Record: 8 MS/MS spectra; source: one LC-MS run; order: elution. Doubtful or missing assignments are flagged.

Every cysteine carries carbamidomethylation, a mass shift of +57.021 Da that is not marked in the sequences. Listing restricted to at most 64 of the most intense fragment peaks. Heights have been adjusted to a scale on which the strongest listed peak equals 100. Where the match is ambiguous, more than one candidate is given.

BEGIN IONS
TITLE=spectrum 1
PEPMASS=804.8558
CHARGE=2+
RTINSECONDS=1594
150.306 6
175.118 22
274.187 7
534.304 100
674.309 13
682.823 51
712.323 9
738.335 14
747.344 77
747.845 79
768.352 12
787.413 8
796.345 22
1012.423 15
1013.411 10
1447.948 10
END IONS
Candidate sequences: {"DEPVRDENGYCVR": "secure"}
Monoisotopic mass: 1607.6998 Da
Cleavages seen: 7 of 12
Protein match: Long-chain fatty acid transport protein 2 (SLC27A2, O14975)
Measured neutral mass: 1607.697 Da
Stretches of unproven order: P3-D6, N8-G9, Y10-C11
Fragment ions:
y1 175.118
y2 274.187
y6 768.352
y11 2+ 682.823
y12 2+ 747.344
b6 712.323
b9 1012.423
y11-NH3 2+ 674.309
y12-H2O 2+ 738.335
prec-NH3 2+ 796.345
y12 2+ 13C 747.845

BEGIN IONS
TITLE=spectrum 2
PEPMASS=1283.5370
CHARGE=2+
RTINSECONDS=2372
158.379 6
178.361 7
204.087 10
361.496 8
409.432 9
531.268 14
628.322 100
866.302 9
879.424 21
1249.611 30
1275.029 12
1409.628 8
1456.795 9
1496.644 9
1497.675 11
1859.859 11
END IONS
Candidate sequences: {"CTCSAQGTGFSCPSSVGGHPPQMR": "probable"}
Monoisotopic mass: 2565.0617 Da
Cleavages seen: 7 of 23
Protein match: ATP-binding cassette sub-family A member 2 (ABCA2, Q9BZC7)
Measured neutral mass: 2565.059 Da
Stretches of unproven order: C1-T8, G9-F10, P13-V16, G17-H19, P21-R24
Fragment ions:
y4 531.268
y5 628.322
y8 879.424
y12 1249.611
y13 1409.628
y14 1496.644
b8 866.302
prec-NH3 2+ 1275.029

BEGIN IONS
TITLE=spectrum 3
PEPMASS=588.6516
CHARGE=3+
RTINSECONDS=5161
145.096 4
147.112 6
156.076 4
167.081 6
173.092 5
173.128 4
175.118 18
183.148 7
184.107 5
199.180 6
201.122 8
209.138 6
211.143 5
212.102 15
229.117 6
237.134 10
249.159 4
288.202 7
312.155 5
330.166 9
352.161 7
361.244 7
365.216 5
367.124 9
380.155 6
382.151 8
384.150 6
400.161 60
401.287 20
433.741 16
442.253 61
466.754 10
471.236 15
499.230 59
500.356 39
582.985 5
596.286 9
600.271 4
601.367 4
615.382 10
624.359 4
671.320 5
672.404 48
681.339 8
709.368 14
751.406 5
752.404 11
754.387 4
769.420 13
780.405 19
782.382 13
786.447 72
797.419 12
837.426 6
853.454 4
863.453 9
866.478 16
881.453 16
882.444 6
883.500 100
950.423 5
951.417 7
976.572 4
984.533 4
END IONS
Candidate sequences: {"FDHVPLATPNGDVLIR": "secure"}
Monoisotopic mass: 1762.9366 Da
Cleavages seen: 13 of 15
Protein match: ATP-binding cassette sub-family D member 3 (ABCD3, P28288)
Measured neutral mass: 1762.933 Da
Stretches of unproven order: F1-H3
Fragment ions:
y1 175.118
y2 288.202
y3 401.287
y4 500.356
y5 615.382
y6 672.404
y7 786.447
y8 883.500
y8 2+ 442.253
b3 400.161
b4 499.230
b5 596.286
b6 709.368
b7 780.405
b8 881.453
y7-NH3 769.420
y8-NH3 866.478
y8-NH3 2+ 433.741
y12-H2O 2+ 624.359
b3-H2O 382.151
a4 471.236
a7 752.404
a8 853.454
internal AT-CO 145.096
internal AT 173.092
internal PL-CO 183.148
internal PN-CO 184.107
internal HV-CO 209.138
internal PL 211.143
internal PN 212.102
internal HV 237.134
internal DHV 352.161
internal PNGD 384.150

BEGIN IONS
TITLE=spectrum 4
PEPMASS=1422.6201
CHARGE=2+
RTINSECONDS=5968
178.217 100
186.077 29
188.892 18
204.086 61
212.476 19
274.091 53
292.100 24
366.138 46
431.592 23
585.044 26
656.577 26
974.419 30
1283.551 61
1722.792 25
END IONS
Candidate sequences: {"DISPEDYIDTESPVPPDPEQPDCTK": "uncertain"}
Measured neutral mass: 2843.226 Da
Fragment ions:
y8 974.419
y11 1283.551

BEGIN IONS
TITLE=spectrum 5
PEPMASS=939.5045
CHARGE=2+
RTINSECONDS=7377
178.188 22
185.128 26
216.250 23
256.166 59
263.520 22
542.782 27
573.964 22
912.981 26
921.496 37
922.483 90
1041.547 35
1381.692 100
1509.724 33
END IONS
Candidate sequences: {"AIALQPENPMAHFLLGR": "probable"}
Monoisotopic mass: 1876.9982 Da
Cleavages seen: 4 of 16
Protein match: Regulator of microtubule dynamics protein 3 (RMDN3, Q96TC7)
Measured neutral mass: 1876.994 Da
Stretches of unproven order: A1-I2, L4-Q5, P6-N8, P9-R17
Fragment ions:
y9 1041.547
y12 1381.692
b2 185.128
b3 256.166

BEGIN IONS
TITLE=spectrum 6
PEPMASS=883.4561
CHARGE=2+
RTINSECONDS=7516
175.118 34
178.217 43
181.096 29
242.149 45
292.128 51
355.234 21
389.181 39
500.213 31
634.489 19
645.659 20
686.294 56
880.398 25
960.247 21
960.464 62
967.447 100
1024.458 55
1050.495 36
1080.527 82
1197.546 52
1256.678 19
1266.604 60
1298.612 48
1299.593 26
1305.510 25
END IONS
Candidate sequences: {"LQLLTFSAMCQNLAR": "probable"}
Monoisotopic mass: 1764.9015 Da
Cleavages seen: 6 of 14
Protein match: Phosphatidylinositol 4-phosphate 3-kinase C2 domain-containing subunit alpha (PIK3C2A, O00443)
Measured neutral mass: 1764.898 Da
Stretches of unproven order: L1-Q2, S7-A14
Fragment ions:
y1 175.118
y9 1050.495
y10 1197.546
y11 1298.612
b2 242.149
b3 355.234

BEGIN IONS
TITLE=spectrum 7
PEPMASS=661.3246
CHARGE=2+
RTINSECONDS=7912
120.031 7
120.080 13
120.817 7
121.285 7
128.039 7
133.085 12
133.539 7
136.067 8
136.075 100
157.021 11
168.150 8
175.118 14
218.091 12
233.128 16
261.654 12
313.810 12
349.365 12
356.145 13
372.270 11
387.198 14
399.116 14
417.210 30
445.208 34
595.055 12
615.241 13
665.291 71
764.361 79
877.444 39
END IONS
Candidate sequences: {"[-17.0265]-QGLYLVTEMER": "probable"}
Monoisotopic mass: 1320.6384 Da
Cleavages seen: 4 of 10
Protein match: NBAS subunit of NRZ tethering complex (NBAS, A2RRP1)
Measured neutral mass: 1320.635 Da
Stretches of unproven order: Q1-Y4, T7-E10
Fragment ions:
y1 175.118
y5 665.291
y6 764.361
y7 877.444
b4 445.208
a4 417.210
Imm-Y 136.075

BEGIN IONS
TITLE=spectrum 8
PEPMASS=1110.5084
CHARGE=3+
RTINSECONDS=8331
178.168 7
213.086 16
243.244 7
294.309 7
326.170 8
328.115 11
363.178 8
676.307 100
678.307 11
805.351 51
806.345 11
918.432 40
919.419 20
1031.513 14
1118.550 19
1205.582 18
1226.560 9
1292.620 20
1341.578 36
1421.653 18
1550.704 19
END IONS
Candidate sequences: {"KTQQFFDEMADPDLLEESSSLLEPSEMGR": "probable"}
Monoisotopic mass: 3328.5115 Da
Cleavages seen: 12 of 28
Protein match: V-type proton ATPase 116 kDa subunit a 1 (ATP6V0A1, Q93050)
Measured neutral mass: 3328.503 Da
Stretches of unproven order: K1-A10, P12-L15, P24-E26, M27-R29
Fragment ions:
y3 363.178
y6 676.307
y7 805.351
y8 918.432
y9 1031.513
y10 1118.550
y11 1205.582
y12 1292.620
y13 1421.653
y14 1550.704
b10 1226.560
b11 1341.578
internal DP 213.086
internal PDL 326.170
internal DPD 328.115

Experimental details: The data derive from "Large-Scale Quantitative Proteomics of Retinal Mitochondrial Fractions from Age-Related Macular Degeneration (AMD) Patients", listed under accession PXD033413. The sample was sourced from Homo sapiens. The sample: material: retinal pigment epithelium, organelle-enriched fraction; clinical group: no AMD (Minnesota Grading System stage 1). Digestion of the proteins employed trypsin. The instrument used was Orbitrap Fusion Lumos.